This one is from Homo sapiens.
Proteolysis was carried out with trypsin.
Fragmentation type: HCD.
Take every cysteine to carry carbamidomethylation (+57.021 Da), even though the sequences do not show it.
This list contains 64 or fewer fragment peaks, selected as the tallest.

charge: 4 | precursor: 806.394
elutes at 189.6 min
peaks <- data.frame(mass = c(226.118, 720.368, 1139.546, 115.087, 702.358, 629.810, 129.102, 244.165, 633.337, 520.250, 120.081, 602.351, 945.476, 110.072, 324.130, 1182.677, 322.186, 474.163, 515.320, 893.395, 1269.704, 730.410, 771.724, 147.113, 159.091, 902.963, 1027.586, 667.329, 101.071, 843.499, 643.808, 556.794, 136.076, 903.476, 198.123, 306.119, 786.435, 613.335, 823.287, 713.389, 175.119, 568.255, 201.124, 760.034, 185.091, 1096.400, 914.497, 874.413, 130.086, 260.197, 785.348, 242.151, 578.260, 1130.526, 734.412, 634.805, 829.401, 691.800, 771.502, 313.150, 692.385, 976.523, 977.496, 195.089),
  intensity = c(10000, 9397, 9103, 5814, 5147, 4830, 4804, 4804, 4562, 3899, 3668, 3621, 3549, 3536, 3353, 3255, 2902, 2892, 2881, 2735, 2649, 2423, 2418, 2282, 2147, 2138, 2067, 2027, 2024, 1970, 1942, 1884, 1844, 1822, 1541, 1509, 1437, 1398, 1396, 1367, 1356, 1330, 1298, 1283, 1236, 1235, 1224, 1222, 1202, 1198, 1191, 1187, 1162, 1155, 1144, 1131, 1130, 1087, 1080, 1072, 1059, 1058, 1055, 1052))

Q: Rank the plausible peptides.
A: HGEPVLSPQPCTDPDHWSPELLQSPTGLK (high)

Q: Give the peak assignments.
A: 101.07 (imm Q), 110.07 (imm H), 129.10 (y1-H2O), 130.09 (y1-NH3), 147.11 (y1), 159.09 (imm W), 185.09 (SP internal), 195.09 (b2), 198.12 (PQ-CO internal), 201.12 (y4-NH3^2+), 226.12 (PQ internal), 242.15 (LQ internal), 260.20 (y2), 306.12 (b3-H2O), 313.15 (SPQ internal), 324.13 (b3), 474.16 (PCTD internal), 515.32 (y5), 520.25 (b5), 602.35 (y6), 633.34 (b6), 702.36 (b7-H2O), 713.39 (y7-NH3), 720.37 (b7), 730.41 (y7), 760.03 (y20^3+), 843.50 (y8), 874.41 (b23^3+), 902.96 (y16^2+), 945.48 (b9), 1130.53 (y20-H2O^2+), 1139.55 (y20^2+), 1182.68 (y11), 1269.70 (y12)

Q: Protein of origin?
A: Lamin tail domain-containing protein 2 (LMNTD2, Q8IXW0), residues 335 to 363.

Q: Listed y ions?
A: y1, y2, y5, y6, y7, y8, y11, y12, y16 and y20.

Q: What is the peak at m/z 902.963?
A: m/z 902.963 = y16^2+; the last 16 residues (PDHWSPELLQSPTGLK), charge 2+.